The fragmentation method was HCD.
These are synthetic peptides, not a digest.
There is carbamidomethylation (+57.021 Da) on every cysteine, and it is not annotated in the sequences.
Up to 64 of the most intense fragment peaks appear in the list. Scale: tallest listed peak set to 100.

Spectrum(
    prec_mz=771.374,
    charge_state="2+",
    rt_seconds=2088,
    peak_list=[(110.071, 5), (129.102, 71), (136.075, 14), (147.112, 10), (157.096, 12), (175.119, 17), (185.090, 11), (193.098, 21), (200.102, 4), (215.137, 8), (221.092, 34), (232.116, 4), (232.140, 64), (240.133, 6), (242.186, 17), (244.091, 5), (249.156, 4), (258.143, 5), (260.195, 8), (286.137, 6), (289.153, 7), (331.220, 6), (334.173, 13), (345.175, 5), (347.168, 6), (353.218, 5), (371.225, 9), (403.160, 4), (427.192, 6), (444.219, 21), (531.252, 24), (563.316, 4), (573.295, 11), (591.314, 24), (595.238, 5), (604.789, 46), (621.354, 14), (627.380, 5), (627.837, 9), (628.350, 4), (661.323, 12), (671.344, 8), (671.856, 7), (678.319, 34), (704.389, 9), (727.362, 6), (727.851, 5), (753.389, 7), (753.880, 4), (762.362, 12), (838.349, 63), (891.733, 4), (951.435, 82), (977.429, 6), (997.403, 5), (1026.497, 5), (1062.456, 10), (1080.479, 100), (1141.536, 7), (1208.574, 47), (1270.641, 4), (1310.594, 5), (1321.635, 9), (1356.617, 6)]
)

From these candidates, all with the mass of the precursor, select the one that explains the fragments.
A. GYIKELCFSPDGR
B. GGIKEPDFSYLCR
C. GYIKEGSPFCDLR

GYIKELCFSPDGR, option A. Series b and y, matched ions: 18 for A, 1 for B and 10 for C.

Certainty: near certain, 99%
Ion assignments: y1+ at 175.119, y2+ at 232.140, y3+ at 347.168, y4+ at 444.219, y5+ at 531.252, y6+ at 678.319, y7+ at 838.349, y8+ at 951.435, y9+ at 1080.479, y10+ at 1208.574, y10++ at 604.789, y11+ at 1321.635, y11++ at 661.323, b2+ at 221.092, b3+ at 334.173, b5+ at 591.314, b6+ at 704.389, b11+ at 1310.594, y4-NH3+ at 427.192, y9-H2O+ at 1062.456, b5-H2O+ at 573.295, a2+ at 193.098, a5+ at 563.316, parent-H2O++ at 762.362, internal SP-CO at 157.096, internal SP at 185.090, internal KE-H2O at 240.133, internal IK at 242.186, internal KE at 258.143, internal IKE-H2O at 353.218, internal IKE at 371.225, immonium Y at 136.075